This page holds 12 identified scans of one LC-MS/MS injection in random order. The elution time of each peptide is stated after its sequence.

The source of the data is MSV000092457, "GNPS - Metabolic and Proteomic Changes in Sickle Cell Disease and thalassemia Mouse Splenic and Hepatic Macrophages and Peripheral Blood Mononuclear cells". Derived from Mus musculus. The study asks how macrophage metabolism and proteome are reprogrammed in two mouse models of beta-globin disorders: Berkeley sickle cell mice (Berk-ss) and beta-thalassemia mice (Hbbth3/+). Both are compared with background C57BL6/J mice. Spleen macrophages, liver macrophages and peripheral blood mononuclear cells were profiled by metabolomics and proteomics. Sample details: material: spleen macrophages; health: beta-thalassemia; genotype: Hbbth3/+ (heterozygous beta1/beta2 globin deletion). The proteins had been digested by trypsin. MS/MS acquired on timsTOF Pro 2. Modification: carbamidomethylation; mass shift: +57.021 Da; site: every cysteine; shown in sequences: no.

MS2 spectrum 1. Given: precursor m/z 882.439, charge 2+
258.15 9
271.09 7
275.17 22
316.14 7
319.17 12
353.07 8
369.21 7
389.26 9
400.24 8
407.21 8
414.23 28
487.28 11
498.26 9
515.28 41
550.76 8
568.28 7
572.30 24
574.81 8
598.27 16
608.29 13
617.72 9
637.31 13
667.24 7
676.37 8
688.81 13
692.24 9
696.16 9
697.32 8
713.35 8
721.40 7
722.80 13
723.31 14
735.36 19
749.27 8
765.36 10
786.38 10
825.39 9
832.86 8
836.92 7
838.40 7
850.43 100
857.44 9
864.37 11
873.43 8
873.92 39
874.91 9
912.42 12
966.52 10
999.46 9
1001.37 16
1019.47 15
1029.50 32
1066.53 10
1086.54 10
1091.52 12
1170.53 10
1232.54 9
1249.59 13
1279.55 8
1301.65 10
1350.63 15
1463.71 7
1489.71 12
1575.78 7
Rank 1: KGDITGYFPSM(+15.99)YLQK
Certainty: near certain
Runners-up: none in contention
Ion assignments:
275.17	y2
414.23	b4
487.28	a5
498.26	b5-17
515.28	b5
572.30	b6
598.27	b11-18(2+)
688.81	b12(2+)
735.36	b7
850.43	parent-64(2+)
873.43	parent-18(2+)
873.92	parent-17(2+)
1029.50	y8
1066.53	b10
1249.59	y10
1350.63	y11
1463.71	y12
1489.71	b13
Eluted at 27.8 min

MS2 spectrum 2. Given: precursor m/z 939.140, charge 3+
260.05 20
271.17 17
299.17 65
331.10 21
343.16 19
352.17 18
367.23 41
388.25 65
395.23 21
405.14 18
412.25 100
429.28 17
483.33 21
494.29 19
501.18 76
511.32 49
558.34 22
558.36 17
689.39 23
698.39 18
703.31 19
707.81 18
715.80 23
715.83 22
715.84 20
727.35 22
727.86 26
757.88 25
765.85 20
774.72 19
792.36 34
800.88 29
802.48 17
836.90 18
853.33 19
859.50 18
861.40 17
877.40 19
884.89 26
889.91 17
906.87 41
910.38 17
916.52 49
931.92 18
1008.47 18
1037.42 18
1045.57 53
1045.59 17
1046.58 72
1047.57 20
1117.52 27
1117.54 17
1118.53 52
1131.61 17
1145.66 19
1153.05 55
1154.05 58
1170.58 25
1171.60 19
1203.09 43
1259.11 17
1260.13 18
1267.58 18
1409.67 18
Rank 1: LGQIVADAGHSFQEM(+15.99)AVEGGIMGIQIK
Certainty: near certain
Runners-up: none in contention
Ion assignments:
271.17	y5-17(2+)
299.17	b3
388.25	y3
395.23	b4-17
405.14	QEM(+15.99) internal
412.25	b4
483.33	y4-18
494.29	b5-17
511.32	b5
558.36	y5
689.39	y6
727.35	b14(2+)
792.36	b15-17(2+)
800.88	b15(2+)
802.48	y7
859.50	y8
877.40	b17-17(2+)
916.52	y9
1045.57	y10
1117.54	y21(2+)
1153.05	y22(2+)
1259.11	y24(2+)
Eluted at 36.4 min

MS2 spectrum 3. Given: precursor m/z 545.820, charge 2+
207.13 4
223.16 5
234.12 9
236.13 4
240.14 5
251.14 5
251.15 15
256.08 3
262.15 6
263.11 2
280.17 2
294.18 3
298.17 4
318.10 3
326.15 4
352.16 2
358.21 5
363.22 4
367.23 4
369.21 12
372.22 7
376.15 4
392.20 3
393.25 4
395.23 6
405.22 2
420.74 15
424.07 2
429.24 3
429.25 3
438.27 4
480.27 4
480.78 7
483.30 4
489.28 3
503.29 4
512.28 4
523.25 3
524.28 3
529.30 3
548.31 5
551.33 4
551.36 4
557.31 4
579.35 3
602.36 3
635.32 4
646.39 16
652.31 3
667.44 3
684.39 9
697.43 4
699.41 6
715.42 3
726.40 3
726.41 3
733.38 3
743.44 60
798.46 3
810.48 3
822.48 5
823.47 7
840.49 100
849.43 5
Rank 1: LHPPVTAISR
Certainty: near certain
Runners-up: none in contention
Ion assignments:
223.16	a2
251.15	b2
262.15	y2
294.18	PPV internal
358.21	y3-17
363.22	y7-18(2+)
369.21	PVTA internal
372.22	y7(2+)
395.23	PPVT internal
420.74	y8(2+)
429.24	y4-17
480.27	y9-18(2+)
489.28	y9(2+)
529.30	y5-18
579.35	PPVTAI internal
646.39	y6
726.41	y7-17
743.44	y7
822.48	y8-18
823.47	y8-17
840.49	y8
Eluted at 15.7 min

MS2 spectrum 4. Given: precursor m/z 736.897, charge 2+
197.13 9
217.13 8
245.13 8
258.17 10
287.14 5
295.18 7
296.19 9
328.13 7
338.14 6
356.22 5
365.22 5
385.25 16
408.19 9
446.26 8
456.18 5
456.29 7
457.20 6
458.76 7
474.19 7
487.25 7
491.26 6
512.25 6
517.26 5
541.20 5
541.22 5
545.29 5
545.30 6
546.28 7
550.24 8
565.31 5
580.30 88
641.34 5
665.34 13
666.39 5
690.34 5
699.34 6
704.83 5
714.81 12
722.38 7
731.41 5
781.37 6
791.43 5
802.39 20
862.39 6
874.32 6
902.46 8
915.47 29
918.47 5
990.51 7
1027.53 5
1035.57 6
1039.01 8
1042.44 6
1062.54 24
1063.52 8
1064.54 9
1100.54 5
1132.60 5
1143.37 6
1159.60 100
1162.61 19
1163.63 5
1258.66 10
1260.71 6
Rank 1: ITVPFLEQCPIR
Certainty: near certain
Runners-up: none in contention
Ion assignments:
245.13	PF internal
296.19	b3-18
385.25	y3
487.25	PFLE internal
545.29	y4
580.30	y9(2+)
802.39	y6
915.47	y7
1062.54	y8
1159.60	y9
1258.66	y10
Eluted at 36.2 min

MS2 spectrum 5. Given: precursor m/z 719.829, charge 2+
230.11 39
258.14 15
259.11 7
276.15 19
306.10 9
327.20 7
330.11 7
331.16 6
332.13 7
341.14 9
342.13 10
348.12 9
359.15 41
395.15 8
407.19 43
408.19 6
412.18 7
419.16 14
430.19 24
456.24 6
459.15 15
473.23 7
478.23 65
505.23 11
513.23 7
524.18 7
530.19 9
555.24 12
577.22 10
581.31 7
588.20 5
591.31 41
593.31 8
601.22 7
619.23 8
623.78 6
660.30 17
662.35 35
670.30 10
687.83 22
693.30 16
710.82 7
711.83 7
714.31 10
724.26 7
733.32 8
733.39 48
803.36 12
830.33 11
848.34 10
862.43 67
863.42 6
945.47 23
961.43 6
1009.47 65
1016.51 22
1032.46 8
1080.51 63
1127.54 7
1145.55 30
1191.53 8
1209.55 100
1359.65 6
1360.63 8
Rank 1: TQEAM(+15.99)EAALAMEK
Certainty: near certain
Runners-up: none in contention
Ion assignments:
230.11	b2
258.14	y2-18
276.15	y2
327.20	AALA internal
330.11	EAM(+15.99)-18 internal
331.16	a3
332.13	AME internal
341.14	b3-18
342.13	b3-17
348.12	EAM(+15.99) internal
359.15	b3
407.19	y3
412.18	b4-18
419.16	AM(+15.99)EA internal
430.19	b4
473.23	y9-64(2+)
478.23	y4
505.23	y9(2+)
513.23	b5-64
577.22	b5
591.31	y5
660.30	y12-18(2+)
662.35	y6
687.83	parent-64(2+)
710.82	parent-18(2+)
733.39	y7
830.33	b8-18
848.34	b8
862.43	y8
945.47	y9-64
961.43	b9
1009.47	y9
1016.51	y10-64
1032.46	b10
1080.51	y10
1145.55	y11-64
1191.53	y11-18
1209.55	y11
Eluted at 18.8 min

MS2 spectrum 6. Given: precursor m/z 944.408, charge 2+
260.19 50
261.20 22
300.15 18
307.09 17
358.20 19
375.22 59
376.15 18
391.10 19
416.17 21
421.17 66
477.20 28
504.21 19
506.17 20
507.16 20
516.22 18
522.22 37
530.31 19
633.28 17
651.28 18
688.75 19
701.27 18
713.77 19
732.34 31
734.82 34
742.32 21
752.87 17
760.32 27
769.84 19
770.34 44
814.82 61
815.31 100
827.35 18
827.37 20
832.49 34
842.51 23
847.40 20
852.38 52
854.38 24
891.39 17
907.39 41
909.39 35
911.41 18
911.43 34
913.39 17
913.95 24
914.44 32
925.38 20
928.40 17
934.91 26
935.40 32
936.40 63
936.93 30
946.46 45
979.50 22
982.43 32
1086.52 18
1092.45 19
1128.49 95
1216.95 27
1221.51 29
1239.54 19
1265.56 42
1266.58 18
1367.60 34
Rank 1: AYDATTHFETTCDDIK
Certainty: near certain
Runners-up: none in contention
Ion assignments:
260.19	y2
358.20	y3-17
375.22	y3
421.17	b4
504.21	b5-18
522.22	b5
633.28	y10(2+)
742.32	b7-18
760.32	b7
769.84	y13(2+)
814.82	b14(2+)
827.35	y14(2+)
852.38	y7
907.39	b8
935.40	parent-18(2+)
1128.49	y9
1265.56	y10
Eluted at 18.6 min

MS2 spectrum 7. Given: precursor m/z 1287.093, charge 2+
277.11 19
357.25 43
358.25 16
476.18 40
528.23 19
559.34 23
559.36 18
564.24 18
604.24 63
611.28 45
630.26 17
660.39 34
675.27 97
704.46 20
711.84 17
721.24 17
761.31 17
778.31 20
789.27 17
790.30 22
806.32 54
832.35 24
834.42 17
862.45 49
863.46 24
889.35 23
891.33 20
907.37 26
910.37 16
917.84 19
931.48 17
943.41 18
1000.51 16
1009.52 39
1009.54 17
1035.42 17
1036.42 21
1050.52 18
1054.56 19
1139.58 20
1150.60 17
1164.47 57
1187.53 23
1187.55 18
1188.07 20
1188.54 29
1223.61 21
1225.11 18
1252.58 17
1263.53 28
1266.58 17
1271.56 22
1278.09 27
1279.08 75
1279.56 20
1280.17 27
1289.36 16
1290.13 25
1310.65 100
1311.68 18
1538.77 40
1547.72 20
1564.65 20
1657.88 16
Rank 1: AQM(+15.99)QEAMTQEVSDVFSDTTTPIK
Certainty: near certain
Runners-up: none in contention
Ion assignments:
357.25	y3
476.18	M(+15.99)QEA internal
559.34	y5
604.24	b5
611.28	b6-64
660.39	y6
675.27	b6
778.31	a7
806.32	b7
862.45	y8
889.35	b8-18
907.37	b8
1009.52	y9
1035.42	b9
1036.42	b9+i
1164.47	b10
1187.55	y21(2+)
1223.61	y11
1263.53	b11
1278.09	parent-18(2+)
1310.65	y12
1538.77	y14
1564.65	b14
Eluted at 34.9 min

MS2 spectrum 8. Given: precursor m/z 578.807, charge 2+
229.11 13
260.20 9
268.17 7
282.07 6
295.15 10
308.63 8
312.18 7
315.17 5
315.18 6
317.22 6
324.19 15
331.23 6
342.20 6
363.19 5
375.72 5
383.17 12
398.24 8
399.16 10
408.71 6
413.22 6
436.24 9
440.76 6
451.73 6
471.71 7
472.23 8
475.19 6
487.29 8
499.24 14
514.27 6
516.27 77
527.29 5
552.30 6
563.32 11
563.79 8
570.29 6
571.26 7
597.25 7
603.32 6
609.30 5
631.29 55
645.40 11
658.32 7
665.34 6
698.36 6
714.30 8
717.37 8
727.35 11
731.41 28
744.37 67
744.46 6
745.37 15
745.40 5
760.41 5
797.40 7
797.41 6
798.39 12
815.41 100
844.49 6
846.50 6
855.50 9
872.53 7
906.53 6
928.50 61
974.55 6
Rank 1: EVLALDGFHR
Certainty: near certain
Runners-up: none in contention
Ion assignments:
229.11	b2
295.15	y2-17
312.18	y2
324.19	b3-18
342.20	b3
499.24	y4-17
516.27	y4
570.29	parent-17(2+)
631.29	y5
698.36	b7
727.35	y6-17
744.37	y6
797.40	y7-18
798.39	y7-17
815.41	y7
928.50	y8
Eluted at 24.9 min

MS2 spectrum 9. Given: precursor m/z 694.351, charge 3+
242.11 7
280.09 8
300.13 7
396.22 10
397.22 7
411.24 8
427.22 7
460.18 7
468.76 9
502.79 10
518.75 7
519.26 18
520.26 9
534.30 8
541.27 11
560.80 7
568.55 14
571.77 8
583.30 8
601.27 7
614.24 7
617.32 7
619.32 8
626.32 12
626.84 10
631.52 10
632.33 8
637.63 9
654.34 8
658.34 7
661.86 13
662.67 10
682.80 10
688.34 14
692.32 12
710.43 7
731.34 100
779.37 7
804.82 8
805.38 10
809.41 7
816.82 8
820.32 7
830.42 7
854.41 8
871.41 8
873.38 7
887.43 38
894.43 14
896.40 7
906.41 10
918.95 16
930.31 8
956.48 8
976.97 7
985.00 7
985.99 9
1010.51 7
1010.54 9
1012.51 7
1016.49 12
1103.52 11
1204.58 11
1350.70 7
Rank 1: LGPQKPQQTSEGVPDAWSR
Certainty: near certain
Runners-up: none in contention
Ion assignments:
396.22	b4
411.24	GPQK internal
460.18	DAWS internal
519.26	y4
617.32	b12-18(2+)
626.32	b12(2+)
688.34	parent-18(3+)
731.34	y6
779.37	y14(2+)
830.42	y7
887.43	y8
1016.49	y9
1103.52	y10
1204.58	y11
1350.70	b13
Eluted at 19.7 min

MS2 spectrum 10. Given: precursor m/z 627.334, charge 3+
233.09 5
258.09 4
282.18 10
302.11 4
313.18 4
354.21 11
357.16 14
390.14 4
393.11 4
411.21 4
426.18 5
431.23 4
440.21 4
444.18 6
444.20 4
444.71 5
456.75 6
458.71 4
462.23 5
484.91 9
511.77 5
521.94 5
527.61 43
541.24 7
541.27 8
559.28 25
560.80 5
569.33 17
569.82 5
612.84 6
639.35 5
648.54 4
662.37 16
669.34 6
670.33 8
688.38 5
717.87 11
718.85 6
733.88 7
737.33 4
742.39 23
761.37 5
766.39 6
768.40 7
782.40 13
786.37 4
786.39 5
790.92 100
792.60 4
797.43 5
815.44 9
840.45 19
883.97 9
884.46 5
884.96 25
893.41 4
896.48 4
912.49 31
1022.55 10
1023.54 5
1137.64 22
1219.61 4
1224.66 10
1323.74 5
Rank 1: LSVPCVSPKPQKPWEK
Certainty: near certain
Runners-up: none in contention
Ion assignments:
258.09	PC internal
282.18	b3-18
354.21	KPQ internal
357.16	VPC internal
456.75	y7(2+)
462.23	y3
527.61	y13(3+)
541.27	y4-18
559.28	y4
569.33	y9(2+)
612.84	y10(2+)
662.37	y11(2+)
669.34	PCVSPK internal
742.39	y12(2+)
782.40	y13-17(2+)
790.92	y13(2+)
797.43	y6-18
815.44	y6
840.45	y14(2+)
883.97	y15(2+)
912.49	y7
1137.64	y9
1224.66	y10
1323.74	y11
Eluted at 20.1 min

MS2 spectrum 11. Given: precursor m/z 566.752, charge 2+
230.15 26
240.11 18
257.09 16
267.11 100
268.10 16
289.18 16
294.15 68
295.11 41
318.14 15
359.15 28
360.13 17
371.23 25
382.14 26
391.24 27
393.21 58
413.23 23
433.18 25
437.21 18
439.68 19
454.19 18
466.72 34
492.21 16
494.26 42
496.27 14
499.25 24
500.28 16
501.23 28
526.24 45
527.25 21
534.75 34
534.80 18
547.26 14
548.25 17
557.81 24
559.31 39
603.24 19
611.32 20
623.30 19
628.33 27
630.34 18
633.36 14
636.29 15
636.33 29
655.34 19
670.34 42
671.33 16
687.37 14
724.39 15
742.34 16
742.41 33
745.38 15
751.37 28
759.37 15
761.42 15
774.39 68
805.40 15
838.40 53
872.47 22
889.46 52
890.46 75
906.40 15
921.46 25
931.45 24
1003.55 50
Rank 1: M(+15.99)FSQETVM(+15.99)K
Certainty: near certain
Runners-up: none in contention
Ion assignments:
230.15	y2-64
267.11	a2
294.15	y2
295.11	b2
318.14	b3-64
359.15	QET internal
382.14	b3
393.21	y3
492.21	FSQE internal
494.26	y4
534.75	parent-64(2+)
559.31	y5-64
623.30	y5
687.37	y6-64
751.37	y6
774.39	y7-64
838.40	y7
921.46	y8-64
Looks chimeric with: KIEQELTAAK, charge 2, m/z 565.82; its peaks: y3 289.18, b3 371.23, b5 628.33, y8 889.46
Eluted at 11.5 min

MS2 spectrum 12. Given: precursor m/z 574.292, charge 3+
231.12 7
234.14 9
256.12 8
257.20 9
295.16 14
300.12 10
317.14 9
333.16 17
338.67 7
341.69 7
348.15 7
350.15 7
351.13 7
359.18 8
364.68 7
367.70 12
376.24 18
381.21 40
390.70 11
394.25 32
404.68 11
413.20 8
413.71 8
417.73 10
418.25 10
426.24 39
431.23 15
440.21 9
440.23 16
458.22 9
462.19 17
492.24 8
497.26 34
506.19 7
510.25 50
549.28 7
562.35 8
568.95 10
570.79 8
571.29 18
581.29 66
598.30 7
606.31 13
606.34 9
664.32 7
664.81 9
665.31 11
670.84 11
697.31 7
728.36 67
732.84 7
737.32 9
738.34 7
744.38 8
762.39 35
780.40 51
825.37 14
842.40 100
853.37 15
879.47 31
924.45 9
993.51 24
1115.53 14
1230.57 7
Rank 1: KKHPDSSVNFAEFSK
Certainty: near certain
Runners-up: none in contention
Ion assignments:
234.14	y2
257.20	b2
295.16	b5-17(2+)
300.12	PDS internal
333.16	NFA internal
338.67	b6-17(2+)
350.15	HPD internal
364.68	y6(2+)
376.24	b3-18
381.21	y3
390.70	b7(2+)
394.25	b3
413.20	y7-17(2+)
431.23	b8-18(2+)
440.23	b8(2+)
462.19	NFAE internal
492.24	y4-18
497.26	b9(2+)
510.25	y4
570.79	b10(2+)
581.29	y5
606.31	b11(2+)
606.34	b5
664.32	y12(2+)
670.84	b12(2+)
728.36	y6
732.84	y13(2+)
744.38	b13(2+)
762.39	b7-18
780.40	b7
825.37	y7-17
842.40	y7
879.47	b8
924.45	y8-17
993.51	b9
1115.53	y10
1230.57	y11
Eluted at 15.7 min